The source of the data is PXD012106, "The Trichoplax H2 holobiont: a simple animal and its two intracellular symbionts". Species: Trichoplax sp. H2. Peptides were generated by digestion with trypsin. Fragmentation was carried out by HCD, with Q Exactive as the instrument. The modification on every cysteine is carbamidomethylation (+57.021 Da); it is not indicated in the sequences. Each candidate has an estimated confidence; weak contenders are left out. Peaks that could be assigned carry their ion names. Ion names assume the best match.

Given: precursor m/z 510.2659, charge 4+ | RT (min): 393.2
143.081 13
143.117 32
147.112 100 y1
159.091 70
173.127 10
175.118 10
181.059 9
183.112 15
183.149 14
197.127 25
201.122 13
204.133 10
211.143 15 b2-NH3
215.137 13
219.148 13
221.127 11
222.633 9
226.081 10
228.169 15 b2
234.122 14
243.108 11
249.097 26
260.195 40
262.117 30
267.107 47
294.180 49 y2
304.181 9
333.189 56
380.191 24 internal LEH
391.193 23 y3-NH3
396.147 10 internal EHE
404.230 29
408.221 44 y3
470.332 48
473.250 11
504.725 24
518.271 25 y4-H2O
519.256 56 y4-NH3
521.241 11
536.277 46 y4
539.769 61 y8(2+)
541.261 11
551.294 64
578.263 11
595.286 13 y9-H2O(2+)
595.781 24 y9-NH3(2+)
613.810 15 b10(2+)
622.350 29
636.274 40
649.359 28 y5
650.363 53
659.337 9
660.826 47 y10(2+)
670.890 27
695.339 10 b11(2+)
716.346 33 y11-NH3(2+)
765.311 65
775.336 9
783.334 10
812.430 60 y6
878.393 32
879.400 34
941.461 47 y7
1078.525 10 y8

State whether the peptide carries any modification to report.
The answer is no.

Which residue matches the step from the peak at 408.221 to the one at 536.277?
The gap comes to 128.056. The residue that fits is glutamine (Q), residue mass 128.059.

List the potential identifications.
VKFNTQLEHEYIQNFK, probability 99%

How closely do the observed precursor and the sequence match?
Theory gives m/z 510.2653; the error is then +1.2 ppm.

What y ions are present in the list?
y1, y2, y3, y4, y5, y6, y7, y8 and y10.

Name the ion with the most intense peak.
The peak at m/z 147.112 is the ion y1, which here means the last residue (K), charge 1+.

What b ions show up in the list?
b2, b10 and b11.